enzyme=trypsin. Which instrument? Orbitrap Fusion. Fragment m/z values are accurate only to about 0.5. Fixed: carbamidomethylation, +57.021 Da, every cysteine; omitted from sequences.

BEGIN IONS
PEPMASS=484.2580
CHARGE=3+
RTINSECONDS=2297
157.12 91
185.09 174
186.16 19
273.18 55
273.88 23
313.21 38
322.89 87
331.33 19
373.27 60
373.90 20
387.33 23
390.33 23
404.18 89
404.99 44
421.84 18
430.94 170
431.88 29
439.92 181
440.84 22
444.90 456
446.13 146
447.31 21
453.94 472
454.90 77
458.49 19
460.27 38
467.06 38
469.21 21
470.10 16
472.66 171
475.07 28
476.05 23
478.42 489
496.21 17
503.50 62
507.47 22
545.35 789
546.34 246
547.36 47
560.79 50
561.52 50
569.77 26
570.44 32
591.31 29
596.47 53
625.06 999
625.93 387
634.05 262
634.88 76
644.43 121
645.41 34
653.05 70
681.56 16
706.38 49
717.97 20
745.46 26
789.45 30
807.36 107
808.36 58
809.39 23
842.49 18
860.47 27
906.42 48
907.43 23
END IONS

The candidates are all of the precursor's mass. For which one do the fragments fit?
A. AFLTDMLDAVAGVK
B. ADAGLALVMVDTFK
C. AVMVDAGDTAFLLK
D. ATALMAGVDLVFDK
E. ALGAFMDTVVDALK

E fits best. A count of matched b and y ions gives 3 for A, 1 for B, 6 for C, 1 for D and 20 for E.

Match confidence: firm
Ion assignments: 157.12 (a2), 185.09 (b2), 273.18 (y5++), 322.89 (y6++), 373.27 (y7++), 404.18 (b8++), 430.94 (y8++), 444.90 (b9-H2O++), 453.94 (b9++), 460.27 (b5), 478.42 (prec-H2O+++), 545.35 (y5), 546.34 (y5 iso1), 569.77 (y10++), 591.31 (b6), 625.06 (y12-H2O++), 634.05 (y12++), 644.43 (y6), 645.41 (y6 iso1), 706.38 (b7), 745.46 (y7), 807.36 (b8), 808.36 (b8 iso1), 860.47 (y8), 906.42 (b9), 907.43 (b9 iso1)